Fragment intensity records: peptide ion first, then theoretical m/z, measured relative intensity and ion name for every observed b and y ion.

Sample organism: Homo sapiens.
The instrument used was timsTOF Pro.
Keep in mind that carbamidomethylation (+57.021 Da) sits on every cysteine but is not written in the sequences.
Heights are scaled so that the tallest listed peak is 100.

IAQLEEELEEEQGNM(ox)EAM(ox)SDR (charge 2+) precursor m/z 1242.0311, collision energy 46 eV
BEGIN PEAKS
524.213 = 78 <y4>
555.314 = 58 <b5>
595.250 = 100 <y5>
684.356 = 64 <b6>
724.293 = 36 <y6>
813.399 = 93 <b7>
1042.393 = 28 <y9>
1170.451 = 77 <y10>
1184.568 = 46 <b10>
1428.537 = 23 <y12>
1441.669 = 24 <b12>
END PEAKS

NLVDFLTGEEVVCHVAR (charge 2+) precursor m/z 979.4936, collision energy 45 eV
BEGIN PEAKS
442.230 = 61 <b4>
482.283 = 76 <y4>
589.298 = 22 <b5>
642.314 = 28 <y5>
702.382 = 37 <b6>
803.430 = 36 <b7>
840.451 = 100 <y7>
969.493 = 53 <y8>
989.494 = 45 <b9>
1098.536 = 30 <y9>
1155.557 = 36 <y10>
1217.605 = 36 <b11>
1256.605 = 64 <y11>
1516.758 = 61 <y13>
END PEAKS

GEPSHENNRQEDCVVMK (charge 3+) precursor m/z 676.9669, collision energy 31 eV
BEGIN PEAKS
278.153 = 47 <y2>
377.222 = 100 <y3>
582.779 = 51 <y9++>
636.321 = 67 <y5>
777.305 = 68 <b13++>
826.840 = 51 <b14++>
829.872 = 62 <y13++>
873.388 = 69 <y14++>
876.374 = 84 <b15++>
880.390 = 40 <y7>
921.915 = 35 <y15++>
END PEAKS

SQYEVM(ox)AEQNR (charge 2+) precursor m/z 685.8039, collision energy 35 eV
BEGIN PEAKS
216.098 = 6 <b2>
289.162 = 14 <y2>
379.161 = 15 <b3>
417.220 = 26 <y3>
508.204 = 35 <b4>
546.263 = 28 <y4>
607.272 = 19 <b5>
617.300 = 34 <y5>
754.308 = 10 <b6>
764.336 = 100 <y6>
825.345 = 11 <b7>
863.404 = 79 <y7>
954.387 = 5 <b8>
992.447 = 45 <y8>
1155.510 = 42 <y9>
1196.489 = 8 <b10>
1283.568 = 9 <y10>
END PEAKS

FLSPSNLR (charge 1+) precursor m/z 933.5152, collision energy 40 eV
BEGIN PEAKS
288.203 = 56 <y2>
586.331 = 100 <y5>
646.320 = 48 <b6>
759.404 = 42 <b7>
786.447 = 32 <y7>
END PEAKS

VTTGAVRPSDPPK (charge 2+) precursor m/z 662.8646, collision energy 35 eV
BEGIN PEAKS
341.218 = 98 <y3>
529.298 = 100 <b6>
685.399 = 48 <b7>
796.431 = 95 <y7>
895.500 = 75 <y8>
984.511 = 48 <b10>
1124.606 = 66 <y11>
END PEAKS

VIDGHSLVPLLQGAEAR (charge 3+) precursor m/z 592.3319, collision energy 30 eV
BEGIN PEAKS
375.199 = 67 <y3>
446.236 = 53 <y4>
477.772 = 49 <y9++>
503.257 = 43 <y5>
522.267 = 30 <b5>
609.299 = 55 <b6>
631.316 = 62 <y6>
722.383 = 100 <b7>
744.400 = 35 <y7>
821.452 = 33 <b8>
857.484 = 41 <y8>
918.504 = 32 <b9>
1031.588 = 42 <b10>
END PEAKS

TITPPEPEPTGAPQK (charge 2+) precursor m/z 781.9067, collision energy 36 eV
BEGIN PEAKS
372.224 = 80 <y3>
510.292 = 70 <b5>
639.335 = 100 <b6>
924.479 = 52 <y9>
1150.574 = 81 <y11>
1247.627 = 31 <y12>
1348.674 = 46 <y13>
END PEAKS

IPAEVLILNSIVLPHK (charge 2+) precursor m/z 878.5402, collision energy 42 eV
BEGIN PEAKS
284.172 = 100 <y2>
381.224 = 100 <y3>
411.224 = 65 <b4>
510.292 = 93 <b5>
623.376 = 73 <b6>
706.461 = 70 <y6>
736.460 = 18 <b7>
793.493 = 88 <y7>
849.544 = 57 <b8>
907.536 = 20 <y8>
1020.620 = 87 <y9>
1133.704 = 36 <y10>
1246.788 = 55 <y11>
1262.772 = 59 <b12>
END PEAKS